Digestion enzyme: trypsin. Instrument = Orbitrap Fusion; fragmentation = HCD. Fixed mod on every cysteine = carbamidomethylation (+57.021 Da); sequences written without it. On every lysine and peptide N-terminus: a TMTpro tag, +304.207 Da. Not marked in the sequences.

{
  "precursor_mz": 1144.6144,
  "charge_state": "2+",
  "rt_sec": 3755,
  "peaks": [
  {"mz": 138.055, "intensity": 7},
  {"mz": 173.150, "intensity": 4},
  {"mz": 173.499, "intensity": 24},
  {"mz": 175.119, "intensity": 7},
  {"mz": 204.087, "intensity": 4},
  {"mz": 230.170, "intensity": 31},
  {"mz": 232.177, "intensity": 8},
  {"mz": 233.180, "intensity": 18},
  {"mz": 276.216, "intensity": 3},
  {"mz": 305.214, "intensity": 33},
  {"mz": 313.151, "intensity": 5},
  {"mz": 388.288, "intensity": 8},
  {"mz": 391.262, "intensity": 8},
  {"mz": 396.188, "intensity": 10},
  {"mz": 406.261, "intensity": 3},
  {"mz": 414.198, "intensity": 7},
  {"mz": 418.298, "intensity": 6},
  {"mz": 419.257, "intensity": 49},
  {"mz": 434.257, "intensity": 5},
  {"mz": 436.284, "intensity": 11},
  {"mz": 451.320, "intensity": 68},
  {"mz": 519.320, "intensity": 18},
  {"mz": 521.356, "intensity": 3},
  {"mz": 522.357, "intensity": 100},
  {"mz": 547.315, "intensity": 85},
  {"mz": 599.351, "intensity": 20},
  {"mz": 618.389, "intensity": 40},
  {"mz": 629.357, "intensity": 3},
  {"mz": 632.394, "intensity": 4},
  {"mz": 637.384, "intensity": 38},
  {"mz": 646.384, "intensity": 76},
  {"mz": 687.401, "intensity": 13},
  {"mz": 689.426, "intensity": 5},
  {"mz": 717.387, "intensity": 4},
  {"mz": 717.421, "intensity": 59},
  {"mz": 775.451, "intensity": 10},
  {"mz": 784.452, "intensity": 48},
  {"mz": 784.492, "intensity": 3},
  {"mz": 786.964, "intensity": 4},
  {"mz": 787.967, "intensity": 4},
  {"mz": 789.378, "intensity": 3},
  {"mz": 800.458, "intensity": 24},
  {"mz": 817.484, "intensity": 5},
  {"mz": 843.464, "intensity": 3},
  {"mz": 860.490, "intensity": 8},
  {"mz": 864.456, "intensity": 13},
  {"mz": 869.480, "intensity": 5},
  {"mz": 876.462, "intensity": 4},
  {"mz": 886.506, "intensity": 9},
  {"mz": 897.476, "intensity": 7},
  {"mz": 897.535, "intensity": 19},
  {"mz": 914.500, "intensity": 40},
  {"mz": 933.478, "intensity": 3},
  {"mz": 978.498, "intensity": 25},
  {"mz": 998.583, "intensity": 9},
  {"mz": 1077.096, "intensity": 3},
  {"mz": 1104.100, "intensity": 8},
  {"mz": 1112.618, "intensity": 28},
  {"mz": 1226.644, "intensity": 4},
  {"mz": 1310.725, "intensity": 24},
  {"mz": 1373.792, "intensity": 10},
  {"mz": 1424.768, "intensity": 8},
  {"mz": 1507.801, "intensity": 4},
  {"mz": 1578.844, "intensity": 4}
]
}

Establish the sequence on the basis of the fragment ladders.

Charge 2+ and m/z 1144.6144 put the neutral mass of the precursor at 2287.214 Da.

y ions: C-terminus first, starting mass water plus a proton (19.018):
y1 451.320: +432.302 = K(+304.21)
y2 522.357: +71.037 = A
y3 637.384: +115.027 = D
y4 784.452: +147.068 = F
y5 897.535: +113.083 = L/I
y6 998.583: +101.048 = T
y7 1112.618: +114.035 = N
y9 1310.725: +198.107 = a gap that may be P + T (this step gives no order)
y10 1424.768: +114.043 = N
From the final y ion to the whole peptide (MH+): 863.45 = an unresolved gap

Reading from the N-terminal end, the b series starts at a proton (1.007):
b1 419.257: +418.250 = N with the terminal +304.21
b2 547.315: +128.058 = Q
b3 646.384: +99.069 = V
b4 717.421: +71.037 = A
b5 864.456: +147.035 = M(+15.99)
b6 978.498: +114.042 = N

Together the steps give NQVAM(ox)N[198.107]NTLFDAK, with each open stretch written as its mass. Leu and Ile weigh the same, so both are written L.

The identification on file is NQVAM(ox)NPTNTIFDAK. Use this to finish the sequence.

- PT: calculated 198.100, observed 198.107
Whole peptide: calculated 2287.213 Da, measured 2287.214.

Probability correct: 99%
Peak assignments: 522.357: y2 | 547.315: b2 | 646.384: b3 | 451.320: y1 | 717.421: b4 | 419.257: b1 | 784.452: y4 | 914.500: b6-CH4SO | 618.389: a3 | 637.384: y3 | 305.214: intact tag | 1112.618: y7 | 978.498: b6 | 1310.725: y9 | 800.458: b5-CH4SO | 897.535: y5 | 519.320: a2 | 864.456: b5 | 998.583: y6 | 391.262: a1 | 1424.768: y10 | 414.198: int. PTNT | 689.426: a4 | 313.151: int. NPT | 1507.801: y11-CH4SO | 1578.844: y12-CH4SO | 1226.644: b9-CH4SO | 629.357: b3-NH3